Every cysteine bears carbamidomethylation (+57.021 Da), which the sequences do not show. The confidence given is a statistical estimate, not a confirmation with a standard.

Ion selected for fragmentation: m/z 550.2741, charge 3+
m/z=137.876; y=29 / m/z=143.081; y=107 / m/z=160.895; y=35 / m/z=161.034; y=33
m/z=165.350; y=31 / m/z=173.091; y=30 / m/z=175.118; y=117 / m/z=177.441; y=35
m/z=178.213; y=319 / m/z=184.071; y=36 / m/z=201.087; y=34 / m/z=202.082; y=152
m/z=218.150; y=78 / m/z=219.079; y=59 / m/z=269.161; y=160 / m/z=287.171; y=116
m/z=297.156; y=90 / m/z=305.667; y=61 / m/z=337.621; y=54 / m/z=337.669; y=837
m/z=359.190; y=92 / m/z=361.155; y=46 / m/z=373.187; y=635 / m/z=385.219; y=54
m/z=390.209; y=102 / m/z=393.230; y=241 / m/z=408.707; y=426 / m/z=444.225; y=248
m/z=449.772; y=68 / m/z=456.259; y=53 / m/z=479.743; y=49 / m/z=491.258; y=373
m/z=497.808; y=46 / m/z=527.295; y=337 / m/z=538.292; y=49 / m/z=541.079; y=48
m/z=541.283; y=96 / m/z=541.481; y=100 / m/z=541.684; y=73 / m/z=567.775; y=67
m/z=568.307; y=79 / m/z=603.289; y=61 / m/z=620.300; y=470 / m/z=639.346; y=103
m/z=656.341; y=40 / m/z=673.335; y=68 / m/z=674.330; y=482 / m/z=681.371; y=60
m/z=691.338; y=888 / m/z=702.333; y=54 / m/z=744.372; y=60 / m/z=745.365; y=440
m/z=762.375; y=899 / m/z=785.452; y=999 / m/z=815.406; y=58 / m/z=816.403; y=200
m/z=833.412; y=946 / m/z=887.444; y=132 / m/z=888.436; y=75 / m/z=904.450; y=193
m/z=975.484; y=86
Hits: {"AK[GG]AAAM[Oxidation]AAAAAETSQR": "confident, 99%"}
Modifications: a diglycine remnant of ubiquitin on K2 and oxidation on M6 | Formula: C65H113N23O25S | Share of listed intensity explained: 71% | Backbone bonds with an ion: 12 of 15 | Protein match: NEDD4 family-interacting protein 2 (NDFIP2, Q9NV92) | Protein positions: 192-207 | Protein's organism: Homo sapiens | Precursor neutral mass: 1647.800 Da | Order not shown by the fragments: A1-A3, S14-Q15
Peak identities: 833.412 [y8], 762.375 [y7], 691.338 [y6], 337.669 [b6(2+)], 373.187 [b7(2+)], 674.330 [b6], 620.300 [y5], 745.365 [b7], 408.707 [b8(2+)], 491.258 [y4], 527.295 [b5], 444.225 [b9(2+)], 816.403 [b8], 904.450 [y9], 887.444 [b9], 175.118 [y1], 143.081 [internal AA], 390.209 [y3], 297.156 [b2-NH3], 975.484 [y10], 681.371 [b7-CH4SO], 744.372 [y7-H2O], 219.079 [internal AM[Oxidation]], 815.406 [y8-H2O], 385.219 [b3], 456.259 [b4], 479.743 [b10(2+)], 361.155 [internal AAAM[Oxidation]], 201.087 [internal AE], 173.091 [internal AE-CO]

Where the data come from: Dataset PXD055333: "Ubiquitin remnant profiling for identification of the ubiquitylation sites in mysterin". Sample organism: Homo sapiens. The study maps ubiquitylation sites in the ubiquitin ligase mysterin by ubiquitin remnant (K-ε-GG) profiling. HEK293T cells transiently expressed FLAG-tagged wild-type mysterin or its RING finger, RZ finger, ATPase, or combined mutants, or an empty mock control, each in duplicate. Recorded for this sample: strain: HEK293T; material: cells; genotype: mysterin RZ finger mutant (H4509A) overexpression; extract: K-ε-GG ubiquitin remnant peptide enrichment. The sample was digested using trypsin. Instrument: Orbitrap Fusion Lumos, HCD.